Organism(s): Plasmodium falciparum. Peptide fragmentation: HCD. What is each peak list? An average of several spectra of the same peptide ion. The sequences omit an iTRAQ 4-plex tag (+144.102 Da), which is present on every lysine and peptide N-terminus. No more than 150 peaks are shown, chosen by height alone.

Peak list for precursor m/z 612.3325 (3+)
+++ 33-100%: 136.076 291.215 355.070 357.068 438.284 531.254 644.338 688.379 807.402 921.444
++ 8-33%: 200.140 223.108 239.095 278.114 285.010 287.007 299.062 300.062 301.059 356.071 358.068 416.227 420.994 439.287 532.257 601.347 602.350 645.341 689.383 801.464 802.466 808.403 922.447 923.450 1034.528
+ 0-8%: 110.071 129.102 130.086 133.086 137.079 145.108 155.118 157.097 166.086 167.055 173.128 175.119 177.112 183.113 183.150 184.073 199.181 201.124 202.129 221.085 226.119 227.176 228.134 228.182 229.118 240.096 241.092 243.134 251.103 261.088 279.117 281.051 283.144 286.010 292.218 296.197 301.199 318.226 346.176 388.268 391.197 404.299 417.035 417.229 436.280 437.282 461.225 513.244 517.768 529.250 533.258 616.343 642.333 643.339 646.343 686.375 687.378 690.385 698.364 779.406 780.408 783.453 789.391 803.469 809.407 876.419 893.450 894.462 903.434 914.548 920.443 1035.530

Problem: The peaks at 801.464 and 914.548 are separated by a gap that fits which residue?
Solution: It works out to 113.084, which fits leucine or isoleucine (L/I) (residue mass 113.084).

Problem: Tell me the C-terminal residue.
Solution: K = lysine.

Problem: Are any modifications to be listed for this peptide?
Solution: No reportable modification.

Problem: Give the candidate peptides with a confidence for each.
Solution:
* GVDDIYNILSYFK, 99%

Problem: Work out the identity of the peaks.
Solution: 136.076 Imm-Y; 137.079 Imm-Y isotope; 145.108 tag ion; 173.128 int. LS-CO; 183.113 int. LS-H2O; 199.181 int. IL-CO; 200.140 int. NI-CO; 201.124 int. LS; 202.129 int. LS isotope; 223.108 int. SY-CO; 227.176 int. IL; 228.134 int. NI; 229.118 int. DI; 251.103 int. SY; 278.114 int. YN; 279.117 int. YN isotope; 291.215 y1+; 292.218 y1+ isotope; 301.199 b2+; 391.197 int. IYN; 416.227 b3+; 417.229 b3+ isotope; 438.284 y2+; 439.287 y2+ isotope; 513.244 b4-H2O+; 531.254 b4+; 532.257 b4+ isotope; 533.258 b4+ 2nd isotope; 601.347 y3+; 602.350 y3+ isotope; 616.343 a5+; 644.338 b5+; 645.341 b5+ isotope; 646.343 b5+ 2nd isotope; 688.379 y4+; 689.383 y4+ isotope; 690.385 y4+ 2nd isotope; 779.406 a6+; 780.408 a6+ isotope; 783.453 y5-H2O+; 789.391 b6-H2O+; 801.464 y5+; 802.466 y5+ isotope; 803.469 y5+ 2nd isotope; 807.402 b6+; 808.403 b6+ isotope; 809.407 b6+ 2nd isotope; 893.450 a7+; 894.462 a7+ isotope; 903.434 b7-H2O+; 914.548 y6+; 921.444 b7+; 922.447 b7+ isotope; 923.450 b7+ 2nd isotope; 1034.528 b8+; 1035.530 b8+ isotope

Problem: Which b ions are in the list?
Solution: b2, b3, b4, b5, b6, b7 and b8.

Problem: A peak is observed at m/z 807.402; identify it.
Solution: The peak at m/z 807.402 comes from b6+, that is, the first 6 residues (GVDDIY), charge 1+.